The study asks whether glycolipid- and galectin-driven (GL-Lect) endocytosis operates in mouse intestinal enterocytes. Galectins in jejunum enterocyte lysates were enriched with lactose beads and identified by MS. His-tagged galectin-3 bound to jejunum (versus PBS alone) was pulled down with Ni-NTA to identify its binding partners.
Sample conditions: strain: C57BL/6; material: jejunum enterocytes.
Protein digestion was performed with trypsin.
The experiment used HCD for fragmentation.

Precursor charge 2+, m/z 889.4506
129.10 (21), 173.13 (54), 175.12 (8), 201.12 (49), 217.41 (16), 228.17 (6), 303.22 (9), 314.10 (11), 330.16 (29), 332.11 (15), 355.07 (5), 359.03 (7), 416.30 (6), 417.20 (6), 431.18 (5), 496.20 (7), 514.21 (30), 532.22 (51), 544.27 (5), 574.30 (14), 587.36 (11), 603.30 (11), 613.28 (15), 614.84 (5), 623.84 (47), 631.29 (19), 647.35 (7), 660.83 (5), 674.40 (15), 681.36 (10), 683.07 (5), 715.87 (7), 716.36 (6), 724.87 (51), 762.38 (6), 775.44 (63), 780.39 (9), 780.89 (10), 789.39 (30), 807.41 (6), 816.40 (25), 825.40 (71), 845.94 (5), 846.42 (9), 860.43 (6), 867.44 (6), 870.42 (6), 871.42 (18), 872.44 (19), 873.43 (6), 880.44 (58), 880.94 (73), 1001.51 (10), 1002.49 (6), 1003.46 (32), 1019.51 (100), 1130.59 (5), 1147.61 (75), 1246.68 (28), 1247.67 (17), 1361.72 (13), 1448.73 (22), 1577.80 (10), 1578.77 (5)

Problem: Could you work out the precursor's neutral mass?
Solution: First m/z − 1.00728, then × 2: 1776.887 Da.

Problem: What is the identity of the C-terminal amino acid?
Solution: Residue: lysine (K).

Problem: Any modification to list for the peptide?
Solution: None to report.

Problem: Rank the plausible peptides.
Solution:
- SLESDVKEDTSGNLRK - almost certain

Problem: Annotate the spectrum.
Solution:
- y1-H2O, 129.10
- a2, 173.13
- b2, 201.12
- int(VK), 228.17
- y2, 303.22
- int(ESD-H2O), 314.10
- b3, 330.16
- int(ESD), 332.11
- y3, 416.30
- b4, 417.20
- int(ESDV), 431.18
- b5-H2O, 514.21
- b5, 532.22
- y10²⁺, 574.30
- y5, 587.36
- a6, 603.30
- b6-H2O, 613.28
- y11-H2O²⁺, 614.84
- y11²⁺, 623.84
- b6, 631.29
- y6, 674.40
- y12²⁺, 681.36
- y13-H2O²⁺, 715.87
- y13-NH3²⁺, 716.36
- y13²⁺, 724.87
- y7, 775.44
- y14-H2O²⁺, 780.39
- y14-NH3²⁺, 780.89
- y14²⁺, 789.39
- b15²⁺, 816.40
- y15²⁺, 845.94
- b8-H2O, 870.42
- prec-H2O²⁺, 880.44
- prec-NH3²⁺, 880.94
- y9-H2O, 1001.51
- y9-NH3, 1002.49
- b9, 1003.46
- y9, 1019.51
- y10-NH3, 1130.59
- y10, 1147.61
- y11, 1246.68
- y12, 1361.72
- y13, 1448.73
- y14, 1577.80

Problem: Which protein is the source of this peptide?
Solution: Annexin A13 (Anxa13, Q99JG3), residues 136 to 151.